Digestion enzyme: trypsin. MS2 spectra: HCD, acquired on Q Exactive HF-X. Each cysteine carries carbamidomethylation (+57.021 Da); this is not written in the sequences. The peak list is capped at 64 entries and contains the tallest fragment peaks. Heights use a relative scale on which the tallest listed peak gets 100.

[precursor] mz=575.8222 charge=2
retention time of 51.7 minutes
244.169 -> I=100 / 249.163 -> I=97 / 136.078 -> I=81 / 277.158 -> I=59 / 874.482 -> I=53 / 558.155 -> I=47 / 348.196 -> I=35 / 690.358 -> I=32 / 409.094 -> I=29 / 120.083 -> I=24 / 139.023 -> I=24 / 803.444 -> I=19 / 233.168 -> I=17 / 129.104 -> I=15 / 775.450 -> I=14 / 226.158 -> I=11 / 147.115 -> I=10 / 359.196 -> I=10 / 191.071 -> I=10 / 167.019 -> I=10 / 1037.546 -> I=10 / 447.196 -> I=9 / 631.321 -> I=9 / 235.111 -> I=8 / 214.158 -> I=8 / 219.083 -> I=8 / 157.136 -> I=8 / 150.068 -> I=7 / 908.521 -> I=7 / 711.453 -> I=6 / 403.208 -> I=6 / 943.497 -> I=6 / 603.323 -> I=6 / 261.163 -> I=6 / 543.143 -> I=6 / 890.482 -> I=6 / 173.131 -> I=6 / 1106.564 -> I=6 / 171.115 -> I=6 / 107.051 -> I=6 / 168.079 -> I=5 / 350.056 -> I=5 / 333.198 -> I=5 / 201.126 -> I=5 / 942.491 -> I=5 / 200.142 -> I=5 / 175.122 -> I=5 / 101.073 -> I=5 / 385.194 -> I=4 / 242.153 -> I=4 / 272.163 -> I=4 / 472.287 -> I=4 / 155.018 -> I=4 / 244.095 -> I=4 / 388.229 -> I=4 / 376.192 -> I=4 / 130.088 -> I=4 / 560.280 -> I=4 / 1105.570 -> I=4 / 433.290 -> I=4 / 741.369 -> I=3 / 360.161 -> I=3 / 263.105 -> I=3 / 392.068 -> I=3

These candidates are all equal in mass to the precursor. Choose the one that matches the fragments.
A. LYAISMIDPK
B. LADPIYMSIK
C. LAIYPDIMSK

Option A: LYAISMIDPK. Ion types: b and y; matched: 10 for A, 2 for B and 3 for C.

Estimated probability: 0.99
Fragment ions:
- y1-H2O+, 129.104
- y1-NH3+, 130.088
- immonium Y, 136.078
- y1+, 147.115
- IS-CO internal, 173.131
- IS internal, 201.126
- SM internal, 219.083
- y2-H2O+, 226.158
- YA internal, 235.111
- y2+, 244.169
- a2+, 249.163
- AIS internal, 272.163
- b2+, 277.158
- b3+, 348.196
- y3+, 359.196
- MID internal, 360.161
- AISM internal, 403.208
- SMID internal, 447.196
- y4+, 472.287
- y5+, 603.323
- y6+, 690.358
- y7+, 803.444
- y8+, 874.482
- y9+, 1037.546